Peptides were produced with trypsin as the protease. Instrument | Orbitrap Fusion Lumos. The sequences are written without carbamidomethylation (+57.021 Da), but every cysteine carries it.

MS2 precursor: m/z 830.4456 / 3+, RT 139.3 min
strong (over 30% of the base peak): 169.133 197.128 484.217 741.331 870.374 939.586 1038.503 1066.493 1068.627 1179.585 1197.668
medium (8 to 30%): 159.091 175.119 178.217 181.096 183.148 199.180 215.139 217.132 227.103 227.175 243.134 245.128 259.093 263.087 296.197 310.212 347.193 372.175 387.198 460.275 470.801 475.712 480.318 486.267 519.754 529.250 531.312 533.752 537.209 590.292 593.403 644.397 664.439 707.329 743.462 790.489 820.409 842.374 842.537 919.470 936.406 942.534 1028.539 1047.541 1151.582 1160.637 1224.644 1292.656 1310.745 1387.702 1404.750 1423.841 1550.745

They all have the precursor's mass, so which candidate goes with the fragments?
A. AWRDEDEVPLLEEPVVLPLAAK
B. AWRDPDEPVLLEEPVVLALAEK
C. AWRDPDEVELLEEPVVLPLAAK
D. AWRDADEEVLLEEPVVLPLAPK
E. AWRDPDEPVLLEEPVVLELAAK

AWRDPDEPVLLEEPVVLALAEK, option B. b and y ions matched in the spectrum: 1 for A, 21 for B, 3 for C, 1 for D and 19 for E.

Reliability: 0.99
Assignments: 159.091 -> imm. W, 169.133 -> PV-CO internal, 197.128 -> PV internal, 199.180 -> LL-CO internal, 215.139 -> LE-CO internal, 227.103 -> EP internal, 227.175 -> LL internal, 243.134 -> LE internal, 259.093 -> EE internal, 296.197 -> PVV internal, 310.212 -> PVL internal, 347.193 -> y3, 372.175 -> LEE internal, 460.275 -> y4, 480.318 -> PVVLA internal, 484.217 -> b8^2, 529.250 -> b4, 531.312 -> y5, 533.752 -> b9^2, 590.292 -> b10^2, 593.403 -> PVVLAL internal, 644.397 -> y6, 741.331 -> b6, 743.462 -> y7, 842.374 -> a7, 842.537 -> y8, 870.374 -> b7, 939.586 -> y9, 1038.503 -> a9, 1066.493 -> b9, 1068.627 -> y10, 1151.582 -> a10, 1179.585 -> b10, 1197.668 -> y11, 1292.656 -> b11, 1310.745 -> y12, 1423.841 -> y13, 1550.745 -> b13